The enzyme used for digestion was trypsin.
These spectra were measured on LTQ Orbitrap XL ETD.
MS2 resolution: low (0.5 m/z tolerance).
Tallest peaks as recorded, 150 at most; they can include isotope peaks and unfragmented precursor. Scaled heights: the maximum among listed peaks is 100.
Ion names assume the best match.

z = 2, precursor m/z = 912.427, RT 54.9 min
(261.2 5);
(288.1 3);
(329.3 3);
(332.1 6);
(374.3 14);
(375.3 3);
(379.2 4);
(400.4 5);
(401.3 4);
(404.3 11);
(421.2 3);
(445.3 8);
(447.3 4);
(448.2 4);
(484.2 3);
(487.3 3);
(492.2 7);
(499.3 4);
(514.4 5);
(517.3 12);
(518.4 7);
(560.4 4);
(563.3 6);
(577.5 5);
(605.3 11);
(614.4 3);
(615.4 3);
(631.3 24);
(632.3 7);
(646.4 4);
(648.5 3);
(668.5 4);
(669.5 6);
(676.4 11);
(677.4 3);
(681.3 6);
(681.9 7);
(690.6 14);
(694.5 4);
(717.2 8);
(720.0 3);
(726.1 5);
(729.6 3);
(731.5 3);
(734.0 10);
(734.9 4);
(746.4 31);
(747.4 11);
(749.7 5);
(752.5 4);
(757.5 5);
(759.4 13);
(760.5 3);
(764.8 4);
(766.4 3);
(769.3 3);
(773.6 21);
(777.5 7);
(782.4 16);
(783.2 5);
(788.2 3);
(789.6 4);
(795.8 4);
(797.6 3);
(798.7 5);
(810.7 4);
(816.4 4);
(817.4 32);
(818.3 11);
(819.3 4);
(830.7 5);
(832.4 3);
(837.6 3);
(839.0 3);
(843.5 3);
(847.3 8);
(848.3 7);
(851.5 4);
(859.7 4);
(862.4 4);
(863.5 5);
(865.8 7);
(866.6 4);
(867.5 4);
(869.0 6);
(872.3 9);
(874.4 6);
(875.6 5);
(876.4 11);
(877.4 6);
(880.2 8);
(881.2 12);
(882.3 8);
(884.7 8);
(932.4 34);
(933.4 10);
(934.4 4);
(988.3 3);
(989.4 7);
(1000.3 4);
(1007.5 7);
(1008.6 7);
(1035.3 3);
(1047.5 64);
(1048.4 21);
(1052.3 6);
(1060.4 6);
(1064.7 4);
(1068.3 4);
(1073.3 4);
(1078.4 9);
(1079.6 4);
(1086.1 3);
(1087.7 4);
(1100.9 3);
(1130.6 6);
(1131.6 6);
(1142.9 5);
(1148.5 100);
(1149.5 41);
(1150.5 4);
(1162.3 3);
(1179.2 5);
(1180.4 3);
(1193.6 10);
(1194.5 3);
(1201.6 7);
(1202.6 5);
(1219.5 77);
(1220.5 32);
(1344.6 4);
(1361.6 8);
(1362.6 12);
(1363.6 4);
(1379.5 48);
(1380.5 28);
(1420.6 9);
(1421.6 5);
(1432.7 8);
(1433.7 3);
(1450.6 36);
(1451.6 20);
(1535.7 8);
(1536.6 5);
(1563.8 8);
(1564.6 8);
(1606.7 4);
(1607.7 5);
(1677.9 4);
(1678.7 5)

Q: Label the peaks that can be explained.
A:
* 404.3 = y4
* 517.3 = y5 +L
* 631.3 = y6 +N
* 746.4 = y7 +D
* 817.4 = y8 +A
* 932.4 = y9 +D
* 1047.5 = y10 +D
* 1148.5 = y11 +T
* 1219.5 = y12 +A
* 1379.5 = y13 +C(+57.02)
* 690.6 = y13(2+)
* 1450.6 = y14 +A
* 1563.8 = y15 +L
* 782.4 = y15(2+)
* 261.2 = b2 +FL
* 374.3 = b3 +L
* 445.3 = b4 +A
* 605.3 = b5 +C(+57.02)
* 676.4 = b6 +A
* 777.5 = b7 +T
* 1007.5 = b9 +DD
* 1078.4 = b10 +A
* 1193.6 = b11 +D
* 1420.6 = b13 +NL
* 1535.7 = b14 +D
* 1606.7 = b15 +A
* 1677.9 = b16 +A
* 499.3 = y5-18
* 1201.6 = y12-18
* 1361.6 = y13-18
* 1362.6 = y13-17
* 1432.7 = y14-18
* 759.4 = b7-18
* 874.4 = b8-18
* 989.4 = b9-18
* 1060.4 = b10-18
* 375.3 = b3 iso1
* 632.3 = y6 iso1
* 677.4 = b6 iso1
* 747.4 = y7 iso1
* 760.5 = b7-18 iso1
* 818.3 = y8 iso1
* 933.4 = y9 iso1
* 1048.4 = y10 iso1
* 1149.5 = y11 iso1
* 1194.5 = b11 iso1
* 1220.5 = y12 iso1
* 1363.6 = y13-17 iso1
* 1380.5 = y13 iso1
* 1421.6 = b13 iso1
* 1451.6 = y14 iso1
* 1536.6 = b14 iso1
* 1564.6 = y15 iso1

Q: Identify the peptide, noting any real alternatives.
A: FLLAC(+57.02)ATDDADNLDAAK
Probability correct: 99%

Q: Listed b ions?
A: b2, b3, b4, b5, b6, b7, b9, b10, b11, b13, b14, b15 and b16.

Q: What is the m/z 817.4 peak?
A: mz=817.4; ion=y8; description=the last 8 residues (ADNLDAAK), charge 1+

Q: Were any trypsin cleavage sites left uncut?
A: It has none.

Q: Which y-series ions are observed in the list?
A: y4, y5, y6, y7, y8, y9, y10, y11, y12, y13, y14 and y15.